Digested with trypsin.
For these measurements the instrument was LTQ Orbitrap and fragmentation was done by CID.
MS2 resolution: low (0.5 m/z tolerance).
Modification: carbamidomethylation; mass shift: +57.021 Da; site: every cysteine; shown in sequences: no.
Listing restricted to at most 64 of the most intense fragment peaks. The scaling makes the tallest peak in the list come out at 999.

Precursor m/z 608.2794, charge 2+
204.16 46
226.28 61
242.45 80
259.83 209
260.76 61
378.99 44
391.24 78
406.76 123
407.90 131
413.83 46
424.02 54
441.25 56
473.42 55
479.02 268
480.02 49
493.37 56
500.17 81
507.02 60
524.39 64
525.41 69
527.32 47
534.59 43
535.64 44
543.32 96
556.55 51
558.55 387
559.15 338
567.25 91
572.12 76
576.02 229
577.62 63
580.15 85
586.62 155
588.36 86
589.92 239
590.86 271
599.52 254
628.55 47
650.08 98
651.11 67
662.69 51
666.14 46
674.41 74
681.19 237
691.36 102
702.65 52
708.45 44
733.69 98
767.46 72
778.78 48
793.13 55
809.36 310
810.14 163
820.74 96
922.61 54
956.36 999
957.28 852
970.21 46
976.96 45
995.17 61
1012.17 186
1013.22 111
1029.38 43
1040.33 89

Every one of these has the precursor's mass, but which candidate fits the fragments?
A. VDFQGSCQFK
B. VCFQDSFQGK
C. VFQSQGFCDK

Answer: B, VCFQDSFQGK.

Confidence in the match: secure, 99%
Identified fragments: 479.02 = y4, 681.19 = y6, 809.36 = y7, 956.36 = y8, 558.55 = y9++, 259.83 = b2, 406.76 = b3, 650.08 = b5, 1012.17 = b8, 995.17 = b8-NH3, 378.99 = a3, 507.02 = a4, 480.02 = y4 isotope, 1013.22 = b8 isotope